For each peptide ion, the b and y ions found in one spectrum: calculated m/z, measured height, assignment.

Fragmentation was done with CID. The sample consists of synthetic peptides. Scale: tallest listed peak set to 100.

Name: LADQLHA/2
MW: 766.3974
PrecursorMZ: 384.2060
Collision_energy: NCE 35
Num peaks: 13
185.128 38 b2
227.114 5 y2
292.145 2 y5(2+)
300.155 6 b3
327.664 24 y6(2+)
339.682 44 b6(2+)
340.198 18 y3
428.214 3 b4
468.257 6 y4
541.298 2 b5
583.283 100 y5
654.321 22 y6
678.357 3 b6

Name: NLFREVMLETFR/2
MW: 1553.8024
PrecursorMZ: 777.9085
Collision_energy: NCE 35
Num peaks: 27
228.134 2 b2
322.187 7 y2
375.203 11 b3
380.211 1 b6(2+)
423.235 59 y3
445.731 3 b7(2+)
502.273 2 b8(2+)
531.304 17 b4
552.278 23 y4
566.795 3 b9(2+)
590.811 11 y9(2+)
617.318 3 b10(2+)
660.346 17 b5
664.345 17 y10(2+)
665.362 29 y5
690.853 2 b11(2+)
720.887 17 y11(2+)
759.415 43 b6
796.402 53 y6
890.455 35 b7
895.471 54 y7
1003.539 44 b8
1024.513 72 y8
1132.582 100 b9
1180.614 1 y9
1233.630 23 b10
1380.698 26 b11

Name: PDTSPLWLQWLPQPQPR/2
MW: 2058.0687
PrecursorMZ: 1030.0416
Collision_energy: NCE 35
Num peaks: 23
401.167 1 b4
497.283 13 y4
498.219 4 b5
611.304 2 b6
625.342 2 y5
722.394 100 y6
724.893 7 y11(2+)
797.383 5 b7
829.962 6 y13(2+)
835.478 26 y7
873.478 1 y14(2+)
910.467 8 b8
1021.558 17 y8
1038.526 2 b9
1149.616 20 y9
1224.605 10 b10
1262.700 18 y10
1337.689 29 b11
1448.780 7 y11
1562.800 6 b13
1658.917 6 y13
1659.853 6 b14
1787.911 2 b15

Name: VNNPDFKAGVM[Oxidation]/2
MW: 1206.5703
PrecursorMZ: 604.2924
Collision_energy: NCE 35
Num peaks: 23
214.119 21 b2
265.122 3 y2
322.143 5 y3
328.162 21 b3
392.189 2 y7(2+)
393.180 9 y4
408.206 4 b7(2+)
425.214 2 b4
440.715 11 y8(2+)
472.235 3 b9(2+)
497.737 60 y9(2+)
521.275 14 y5
540.241 15 b5
554.758 13 y10(2+)
668.344 10 y6
687.310 4 b6
783.371 7 y7
815.405 5 b7
880.423 100 y8
886.442 10 b8
943.463 4 b9
994.466 28 y9
1042.532 22 b10

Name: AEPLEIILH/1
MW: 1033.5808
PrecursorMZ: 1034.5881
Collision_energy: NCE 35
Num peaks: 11
382.245 13 y3
411.224 5 b4
495.329 14 y4
540.266 18 b5
624.372 11 y5
653.350 57 b6
737.456 3 y6
766.435 100 b7
834.508 41 y7
879.519 83 b8
963.551 3 y8

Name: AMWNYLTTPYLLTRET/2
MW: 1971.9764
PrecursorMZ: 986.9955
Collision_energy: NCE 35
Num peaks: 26
389.164 3 b3
405.209 12 y3
503.207 5 b4
506.257 36 y4
619.341 41 y5
666.270 26 b5
732.425 35 y6
735.896 3 y12(2+)
779.354 29 b6
792.917 4 y13(2+)
862.945 33 b14(2+)
880.402 22 b7
885.957 52 y14(2+)
895.488 6 y7
927.466 36 b15(2+)
951.477 4 y15(2+)
992.541 100 y8
1093.589 95 y9
1194.636 92 y10
1241.566 9 b10
1307.721 60 y11
1354.650 11 b11
1467.734 14 b12
1470.784 15 y12
1568.782 7 b13
1584.827 8 y13

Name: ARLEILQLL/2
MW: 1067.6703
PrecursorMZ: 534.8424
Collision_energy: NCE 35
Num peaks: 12
245.186 18 y2
373.245 10 y3
412.753 12 b7(2+)
469.295 100 b8(2+)
470.272 28 b4
486.329 10 y4
583.356 10 b5
599.413 2 y5
696.440 18 b6
824.499 37 b7
841.539 1 y7
937.583 10 b8

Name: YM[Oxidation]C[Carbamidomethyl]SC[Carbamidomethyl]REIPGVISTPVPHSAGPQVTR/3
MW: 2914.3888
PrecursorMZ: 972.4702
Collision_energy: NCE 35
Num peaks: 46
437.654 6 b6(2+)
471.137 12 b3
502.175 6 b7(2+)
525.278 53 y10(2+)
600.346 9 y5
623.339 29 y12(2+)
635.754 12 b10(2+)
657.368 18 y6
673.862 12 y13(2+)
685.289 47 b11(2+)
717.378 9 y14(2+)
728.405 29 y7
741.831 24 b12(2+)
773.920 6 y15(2+)
785.347 6 b13(2+)
815.437 41 y8
823.455 6 y16(2+)
835.870 6 b14(2+)
884.397 6 b15(2+)
900.492 38 y18(2+)
933.931 6 b16(2+)
952.496 18 y9
957.034 9 y19(2+)
1003.343 6 b7
1049.549 97 y10
1050.987 62 b18(2+)
1094.503 9 b19(2+)
1099.606 3 y21(2+)
1116.427 65 b8
1130.021 6 b20(2+)
1148.617 9 y11
1158.532 3 b21(2+)
1245.670 100 y12
1270.501 6 b10
1271.088 3 b23(2+)
1303.152 3 y24(2+)
1320.622 6 b24(2+)
1346.718 12 y13
1369.570 15 b11
1371.146 9 b25(2+)
1433.750 21 y14
1482.654 15 b12
1546.834 6 y15
1569.686 6 b13
1670.734 15 b14
1866.855 15 b16

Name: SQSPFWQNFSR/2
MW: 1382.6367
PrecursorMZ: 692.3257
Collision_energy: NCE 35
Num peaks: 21
216.098 15 b2
262.151 5 y2
303.130 16 b3
409.219 6 y3
419.204 1 y6(2+)
492.738 4 y7(2+)
523.262 21 y4
541.264 60 y8(2+)
547.251 5 b5
584.780 100 y9(2+)
648.810 3 y10(2+)
651.321 34 y5
733.330 10 b6
837.400 32 y6
861.389 8 b7
975.432 3 b8
984.469 7 y7
1081.521 99 y8
1122.500 5 b9
1168.553 62 y9
1209.532 3 b10

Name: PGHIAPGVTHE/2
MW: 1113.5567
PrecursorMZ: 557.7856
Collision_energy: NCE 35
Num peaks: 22
285.119 10 y2
292.140 28 b3
355.677 2 y7(2+)
386.167 13 y3
405.224 35 b4
412.219 2 y8(2+)
476.262 66 b5
480.749 100 y9(2+)
484.259 21 b10(2+)
485.235 13 y4
509.259 32 y10(2+)
542.257 22 y5
573.314 3 b6
630.336 5 b7
639.310 93 y6
710.347 85 y7
729.404 14 b8
823.431 29 y8
830.452 14 b9
960.490 3 y9
967.511 1 b10
1017.511 1 y10

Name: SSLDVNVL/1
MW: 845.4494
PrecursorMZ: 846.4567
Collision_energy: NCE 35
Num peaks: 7
403.182 2 b4
444.282 1 y4
502.251 12 b5
559.309 1 y5
616.294 13 b6
672.393 2 y6
715.362 100 b7

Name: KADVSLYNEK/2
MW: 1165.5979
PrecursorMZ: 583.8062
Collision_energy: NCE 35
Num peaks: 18
200.139 6 b2
276.155 5 y2
315.166 21 b3
390.198 17 y3
414.235 15 b4
484.240 2 y8(2+)
501.267 6 b5
510.753 3 b9(2+)
553.262 26 y4
614.351 14 b6
666.346 18 y5
753.378 85 y6
777.414 17 b7
852.446 55 y7
891.457 12 b8
967.473 76 y8
1020.500 23 b9
1038.510 100 y9

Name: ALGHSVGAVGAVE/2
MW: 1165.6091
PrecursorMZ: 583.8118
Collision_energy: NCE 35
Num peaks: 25
247.129 18 y2
283.158 15 b6(2+)
318.166 2 y3
375.187 11 y4
379.209 2 b4
396.722 6 b9(2+)
425.233 13 b10(2+)
460.751 71 b11(2+)
466.241 3 b5
474.256 19 y5
491.751 4 y11(2+)
510.285 100 b12(2+)
545.293 6 y6
548.293 6 y12(2+)
565.309 37 b6
602.314 5 y7
622.331 2 b7
693.368 14 b8
701.383 2 y8
788.415 2 y9
792.436 37 b9
849.458 6 b10
920.495 57 b11
982.495 2 y11
1019.563 8 b12